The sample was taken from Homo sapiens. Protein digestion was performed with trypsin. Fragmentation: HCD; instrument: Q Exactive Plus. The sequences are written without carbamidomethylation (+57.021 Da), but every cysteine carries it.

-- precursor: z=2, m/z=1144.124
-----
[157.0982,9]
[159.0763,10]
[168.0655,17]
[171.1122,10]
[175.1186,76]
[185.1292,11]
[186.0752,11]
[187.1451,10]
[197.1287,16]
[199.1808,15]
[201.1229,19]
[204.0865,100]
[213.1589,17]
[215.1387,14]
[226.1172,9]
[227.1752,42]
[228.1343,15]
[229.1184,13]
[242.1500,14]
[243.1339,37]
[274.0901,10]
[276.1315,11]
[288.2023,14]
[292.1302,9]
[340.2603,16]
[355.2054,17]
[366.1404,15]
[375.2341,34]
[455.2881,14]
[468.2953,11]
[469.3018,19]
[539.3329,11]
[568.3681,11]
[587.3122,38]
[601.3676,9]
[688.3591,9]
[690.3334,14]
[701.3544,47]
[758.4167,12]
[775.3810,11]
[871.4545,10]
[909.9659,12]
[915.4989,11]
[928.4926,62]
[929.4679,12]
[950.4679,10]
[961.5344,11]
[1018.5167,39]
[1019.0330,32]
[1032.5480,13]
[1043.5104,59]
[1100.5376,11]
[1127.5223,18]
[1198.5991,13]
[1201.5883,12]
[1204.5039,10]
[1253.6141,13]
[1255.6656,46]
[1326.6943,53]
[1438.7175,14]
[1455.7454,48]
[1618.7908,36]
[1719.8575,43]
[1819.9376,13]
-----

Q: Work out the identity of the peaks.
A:
int(GI)	171.1122
y1+	175.1186
int(AI)	185.1292
a2+	199.1808
int(VT)	201.1229
int(IV)	213.1589
int(LE-CO)	215.1387
b2+	227.1752
int(IN)	228.1343
int(EV)	229.1184
int(LE)	243.1339
y2+	288.2023
b3+	340.2603
y3+	375.2341
int(LLEV)	455.2881
b4+	469.3018
b5+	568.3681
y5+	587.3122
y6+	701.3544
y8+	871.4545
y17++	909.9659
y9+	928.4926
b8+	961.5344
b9+	1032.5480
y10+	1043.5104
y12+	1255.6656
y13+	1326.6943
y14-NH3+	1438.7175
y14+	1455.7454
y15+	1618.7908
y16+	1719.8575

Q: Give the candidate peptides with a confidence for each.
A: LLLEVTYEAIVDGGINPDSLR (0.99)